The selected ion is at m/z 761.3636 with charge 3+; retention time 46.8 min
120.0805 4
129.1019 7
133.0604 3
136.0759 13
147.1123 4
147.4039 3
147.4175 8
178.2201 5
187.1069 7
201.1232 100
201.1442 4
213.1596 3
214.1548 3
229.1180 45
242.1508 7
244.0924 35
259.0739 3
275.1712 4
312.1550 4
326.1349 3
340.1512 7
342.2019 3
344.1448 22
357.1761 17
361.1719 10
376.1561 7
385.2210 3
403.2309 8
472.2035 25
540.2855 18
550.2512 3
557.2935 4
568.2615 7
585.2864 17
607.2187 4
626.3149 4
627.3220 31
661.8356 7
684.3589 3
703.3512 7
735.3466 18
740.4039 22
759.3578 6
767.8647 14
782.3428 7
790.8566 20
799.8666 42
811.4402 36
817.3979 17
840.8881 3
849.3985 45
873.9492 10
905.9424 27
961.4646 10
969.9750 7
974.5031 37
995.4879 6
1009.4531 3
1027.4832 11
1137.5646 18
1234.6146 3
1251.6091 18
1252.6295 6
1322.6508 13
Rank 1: DLDQLVEM[Oxidation]ANYYALSHQQK - secure
Chemical formula: C99H152N26O34S
Theoretical neutral mass: 2281.0685 Da
Mass error: +0.2 ppm
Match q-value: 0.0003
Measured neutral mass: 2281.069 Da
Residues the ladder does not order: D1-L2
Fragment annotation: 201.1232 a2 | 229.1180 b2 | 849.3985 y14^2+ | 799.8666 y13^2+ | 974.5031 y8 | 811.4402 y7 | 244.0924 internal DQ | 627.3220 y5 | 905.9424 y15^2+ | 472.2035 b4 | 344.1448 b3 | 740.4039 y6 | 790.8566 y13-H2O^2+ | 540.2855 y4 | 735.3466 y12^2+ | 1137.5646 y9 | 1251.6091 y10 | 357.1761 internal LDQ | 817.3979 y14-CH4SO^2+ | 585.2864 b5 | 767.8647 y13-CH4SO^2+ | 1322.6508 y11 | 136.0759 immonium Y | 1027.4832 y17^2+ | 961.4646 y16-NH3^2+ | 873.9492 y15-CH4SO^2+ | 403.2309 y3 | 129.1019 y1-H2O | 661.8356 y11^2+ | 703.3512 y12-CH4SO^2+ | 969.9750 y16^2+ | 568.2615 b5-NH3 | 242.1508 internal QL | 376.1561 internal VEM[Oxidation] | 995.4879 y17-CH4SO^2+ | 1252.6295 y10 iso1 | 147.1123 y1 | 275.1712 y2 | 626.3149 y10^2+ | 557.2935 a5 | 213.1596 internal LV | 385.2210 y3-H2O | 840.8881 y14-NH3^2+ | 342.2019 internal LVE | 326.1349 b3-H2O | 684.3589 b6 | 214.1548 internal QL-CO

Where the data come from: Sample details: run type: standard; material: synthetic tryptic peptide pool. Fragmentation by HCD; spectra measured on Orbitrap Fusion ETD. No biological sample was used; the peptides were synthesised.